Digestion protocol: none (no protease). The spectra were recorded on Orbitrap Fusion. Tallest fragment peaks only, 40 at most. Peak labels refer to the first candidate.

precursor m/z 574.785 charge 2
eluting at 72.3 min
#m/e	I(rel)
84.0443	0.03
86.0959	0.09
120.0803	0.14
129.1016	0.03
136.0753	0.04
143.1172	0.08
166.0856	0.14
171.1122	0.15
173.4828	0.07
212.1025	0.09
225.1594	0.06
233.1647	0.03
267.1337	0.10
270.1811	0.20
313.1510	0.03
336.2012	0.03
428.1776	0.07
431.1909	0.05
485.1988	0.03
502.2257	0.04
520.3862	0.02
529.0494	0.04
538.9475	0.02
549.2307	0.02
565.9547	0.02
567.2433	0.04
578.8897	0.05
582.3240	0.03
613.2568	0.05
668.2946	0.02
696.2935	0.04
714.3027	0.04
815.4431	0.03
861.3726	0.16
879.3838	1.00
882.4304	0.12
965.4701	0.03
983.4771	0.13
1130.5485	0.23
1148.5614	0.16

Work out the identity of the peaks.
y1 +F (166.0856), y2 +T (267.1337), y5 +DGQ (567.2433), y6 +T (668.2946), y8 +PN (879.3838), b2 +GL (171.1122), b3 +V (270.1811), b6 +PNT (582.3240), b9 +DGQ (882.4304), b10 +T (983.4771), y5-H2O (549.2307), y8-H2O (861.3726), b10-H2O (965.4701), a2 (143.1172), precursor (1148.5614), int(PN) (212.1025), int(PNT) (313.1510), int(PNTD) (428.1776), int(PNTDG) (485.1988), int(PNTDGQ) (613.2568), imm(Q-NH3) (84.0443), imm(L/I) (86.0959), imm(F) (120.0803)

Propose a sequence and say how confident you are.
#1 GLVPNTDGQTF, 0.99

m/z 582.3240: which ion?
That peak, m/z 582.3240, is b6: the first 6 residues (GLVPNT), charge 1+.

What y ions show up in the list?
y1, y2, y5, y6 and y8.

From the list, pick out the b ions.
b2, b3, b6, b9 and b10.

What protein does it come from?
Meckelin (TMEM67, Q5HYA8), residues 821 to 831.